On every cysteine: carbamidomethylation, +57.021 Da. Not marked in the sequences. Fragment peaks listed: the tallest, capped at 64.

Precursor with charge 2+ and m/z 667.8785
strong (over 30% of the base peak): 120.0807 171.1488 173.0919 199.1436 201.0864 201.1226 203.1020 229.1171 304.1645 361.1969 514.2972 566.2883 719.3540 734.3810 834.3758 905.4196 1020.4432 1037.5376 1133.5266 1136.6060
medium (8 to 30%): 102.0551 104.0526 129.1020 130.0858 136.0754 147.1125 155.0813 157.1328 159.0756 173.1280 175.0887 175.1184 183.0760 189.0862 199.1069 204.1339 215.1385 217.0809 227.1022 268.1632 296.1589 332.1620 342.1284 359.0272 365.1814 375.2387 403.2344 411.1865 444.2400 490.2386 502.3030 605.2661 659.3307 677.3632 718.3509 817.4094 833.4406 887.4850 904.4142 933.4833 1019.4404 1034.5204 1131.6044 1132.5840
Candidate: VVVGFVGYPNVGK (confidence 99%)
Monoisotopic mass: 1333.7394 Da | Error: +2.3 ppm | Share of listed intensity explained: 33% | Backbone bonds with an ion: 8 of 12 | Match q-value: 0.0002 | Observed mass: 1333.742 Da
Fragment assignments:
| m/z | ion |
|---|---|
| 147.11 | y1+ |
| 204.13 | y2+ |
| 514.30 | y5+ |
| 677.36 | y6+ |
| 734.38 | y7+ |
| 1037.54 | y10+ |
| 1136.61 | y11+ |
| 199.14 | b2+ |
| 502.30 | b5+ |
| 129.10 | y1-H2O+ |
| 130.09 | y1-NH3+ |
| 171.15 | a2+ |
| 304.16 | internal VGF |
| 403.23 | internal VVGF |
| 120.08 | F immonium |
| 136.08 | Y immonium |
Apparently also in the isolation window: EALDADLDEWR (2+), giving y1+ 175.12, b2+ 201.09, y2+ 361.20, y3+ 490.24, y4+ 605.27, y5+ 718.35, y7+ 904.41, y8+ 1019.44

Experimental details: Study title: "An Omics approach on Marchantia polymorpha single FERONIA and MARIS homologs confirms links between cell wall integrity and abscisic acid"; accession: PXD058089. The sample analysed here came from Marchantia polymorpha. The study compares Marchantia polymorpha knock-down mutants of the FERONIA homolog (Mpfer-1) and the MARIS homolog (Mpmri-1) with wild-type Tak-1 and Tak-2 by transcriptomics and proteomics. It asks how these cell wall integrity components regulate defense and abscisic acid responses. Sample details: run type: fraction series; material: thallus with rhizoids; pooled conditions: Tak-1, Tak-2, Mpfer-1, Mpmri-1; extract: strong cation exchange fractionation; fraction: SCX fraction 5. Proteolysis: trypsin. The instrument in this experiment was Q Exactive Plus; ions were fragmented by HCD.